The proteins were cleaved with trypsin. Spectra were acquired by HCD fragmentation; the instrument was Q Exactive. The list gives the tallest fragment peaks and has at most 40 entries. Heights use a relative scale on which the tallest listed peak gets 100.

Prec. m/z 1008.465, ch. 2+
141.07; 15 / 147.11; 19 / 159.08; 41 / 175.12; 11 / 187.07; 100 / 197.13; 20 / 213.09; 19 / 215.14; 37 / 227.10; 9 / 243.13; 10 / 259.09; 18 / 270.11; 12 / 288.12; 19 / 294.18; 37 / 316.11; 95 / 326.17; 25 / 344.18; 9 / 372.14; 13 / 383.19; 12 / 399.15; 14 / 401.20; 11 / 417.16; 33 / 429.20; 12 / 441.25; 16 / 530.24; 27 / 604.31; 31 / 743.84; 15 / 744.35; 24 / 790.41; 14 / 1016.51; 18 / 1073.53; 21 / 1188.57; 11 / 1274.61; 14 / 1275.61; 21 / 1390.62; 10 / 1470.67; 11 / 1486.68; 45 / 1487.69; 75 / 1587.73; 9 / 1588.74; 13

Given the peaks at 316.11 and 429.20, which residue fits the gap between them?
The observed gap, 113.09, agrees with the residue mass of leucine or isoleucine (L/I), 113.08.

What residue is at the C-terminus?
That is lysine (K).

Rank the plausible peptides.
GEEITPDSNGPESVYFFK
Certainty: 99%
Close rivals: none

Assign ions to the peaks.
147.11 y1, 294.18 y2, 441.25 y3, 604.31 y4, 790.41 y6, 1016.51 y8, 1073.53 y9, 1274.61 y11, 1486.68 y13, 743.84 y13++, 1587.73 y14, 187.07 b2, 316.11 b3, 429.20 b4, 530.24 b5, 159.08 a2, 288.12 a3, 401.20 a4, 197.13 internal-IT-H2O, 213.09 internal-PD, 215.14 internal-IT, 227.10 internal-PE, 243.13 internal-EI, 259.09 internal-EE, 326.17 internal-EIT-H2O, 344.18 internal-EIT, 744.35 y13++ 13C, 1275.61 y11 13C, 1487.69 y13 13C, 1588.74 y14 13C

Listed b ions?
b2, b3, b4 and b5.

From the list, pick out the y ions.
y1, y2, y3, y4, y6, y8, y9, y11, y13 and y14.